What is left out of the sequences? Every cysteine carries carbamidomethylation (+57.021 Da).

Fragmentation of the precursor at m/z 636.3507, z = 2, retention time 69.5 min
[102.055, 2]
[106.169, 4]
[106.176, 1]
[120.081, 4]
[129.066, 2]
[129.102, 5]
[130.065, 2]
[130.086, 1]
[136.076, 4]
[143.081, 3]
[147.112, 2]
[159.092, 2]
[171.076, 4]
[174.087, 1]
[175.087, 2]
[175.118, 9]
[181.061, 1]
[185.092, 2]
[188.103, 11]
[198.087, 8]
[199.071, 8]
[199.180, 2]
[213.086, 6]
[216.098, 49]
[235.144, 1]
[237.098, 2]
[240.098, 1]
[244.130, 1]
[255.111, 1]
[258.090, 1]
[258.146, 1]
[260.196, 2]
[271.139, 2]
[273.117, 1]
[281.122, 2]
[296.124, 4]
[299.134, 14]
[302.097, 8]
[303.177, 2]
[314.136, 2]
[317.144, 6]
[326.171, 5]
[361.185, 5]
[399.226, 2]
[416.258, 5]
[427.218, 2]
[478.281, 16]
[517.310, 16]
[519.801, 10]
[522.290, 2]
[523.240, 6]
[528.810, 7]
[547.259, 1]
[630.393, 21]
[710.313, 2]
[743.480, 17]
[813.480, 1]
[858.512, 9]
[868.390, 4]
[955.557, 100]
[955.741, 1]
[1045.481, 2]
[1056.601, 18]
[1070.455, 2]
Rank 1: NTTPDIITLQR [99%]
Mods: none; Chemical formula: C54H94N16O19; Monoisotopic mass: 1270.6881 Da; Matched intensity: 78%; Bond coverage: 9 of 10; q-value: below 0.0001; Neutral mass: 1270.687 Da; Order not shown by the fragments: N1-T2
Fragment annotation:
m/z 175.118: y1
m/z 185.092: PD-CO internal
m/z 188.103: a2
m/z 198.087: b2-H2O
m/z 199.071: b2-NH3
m/z 213.086: PD internal
m/z 216.098: b2
m/z 296.124: TPD-H2O internal
m/z 299.134: b3-H2O
m/z 303.177: y2
m/z 314.136: TPD internal
m/z 317.144: b3
m/z 326.171: PDI internal
m/z 416.258: y3
m/z 427.218: TPDI internal
m/z 478.281: y8(2+)
m/z 517.310: y4
m/z 519.801: y9-H2O(2+)
m/z 528.810: y9(2+)
m/z 630.393: y5
m/z 743.480: y6
m/z 858.512: y7
m/z 955.557: y8
m/z 1056.601: y9

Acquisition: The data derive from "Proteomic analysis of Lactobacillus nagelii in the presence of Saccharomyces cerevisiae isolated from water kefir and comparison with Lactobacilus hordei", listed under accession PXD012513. Label-free proteomics of water kefir lactic acid bacteria (Lactobacillus nagelii and Lactobacillus hordei) grown alone or in co-culture with Saccharomyces cerevisiae, to predict metabolic exchange between bacteria and yeast. Cultures were grown in water kefir medium for 10 h in triplicate; this dataset holds a single-culture L. hordei run. The proteins were cleaved with trypsin. The instrument was Q Exactive HF, and the fragmentation method was HCD.